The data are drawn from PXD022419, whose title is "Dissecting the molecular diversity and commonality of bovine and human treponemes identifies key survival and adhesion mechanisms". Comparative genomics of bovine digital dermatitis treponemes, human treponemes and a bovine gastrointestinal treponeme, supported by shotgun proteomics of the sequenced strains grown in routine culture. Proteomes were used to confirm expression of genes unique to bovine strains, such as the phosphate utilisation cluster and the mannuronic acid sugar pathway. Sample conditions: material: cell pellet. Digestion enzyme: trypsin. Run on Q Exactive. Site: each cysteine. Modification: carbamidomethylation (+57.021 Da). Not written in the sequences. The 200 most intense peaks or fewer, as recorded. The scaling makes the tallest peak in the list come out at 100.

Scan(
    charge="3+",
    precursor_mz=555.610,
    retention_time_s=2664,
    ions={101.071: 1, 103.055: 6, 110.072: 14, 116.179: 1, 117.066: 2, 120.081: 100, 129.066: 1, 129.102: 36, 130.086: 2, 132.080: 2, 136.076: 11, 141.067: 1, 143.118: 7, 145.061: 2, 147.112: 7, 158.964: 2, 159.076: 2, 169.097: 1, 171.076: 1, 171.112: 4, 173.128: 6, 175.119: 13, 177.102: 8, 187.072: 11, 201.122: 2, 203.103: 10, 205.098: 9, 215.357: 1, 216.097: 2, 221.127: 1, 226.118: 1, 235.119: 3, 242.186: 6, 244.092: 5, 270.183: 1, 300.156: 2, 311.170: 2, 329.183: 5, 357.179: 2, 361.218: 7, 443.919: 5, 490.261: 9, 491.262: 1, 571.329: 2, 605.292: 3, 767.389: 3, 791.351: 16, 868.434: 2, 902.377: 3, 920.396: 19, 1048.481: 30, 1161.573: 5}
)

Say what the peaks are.
y1 (175.119), y3 (361.218), y4 (490.261), y5 (605.292), y7 (791.351), y8 (920.396), y9 (1048.481), y10 (1161.573), b2 (205.098), y8-H2O (902.377), a2 (177.102), GI-CO internal (143.118), GE-CO internal (159.076), GI internal (171.112), GE internal (187.072), IK internal (242.186), GEG internal (244.092), EGI internal (300.156), GEGI internal (357.179), immonium F (120.081), y4 iso1 (491.262)

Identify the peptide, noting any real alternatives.
FGEGIIKEGEDESVR
Estimated probability: 0.99
Next best: -

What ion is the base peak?
Ion: immonium F. m/z: 120.081. Corresponds to the immonium ion of phenylalanine.

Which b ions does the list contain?
b2.

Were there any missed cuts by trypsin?
No cut occurred after K7, so the count is 1.

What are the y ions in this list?
y1, y3, y4, y5, y7, y8, y9 and y10.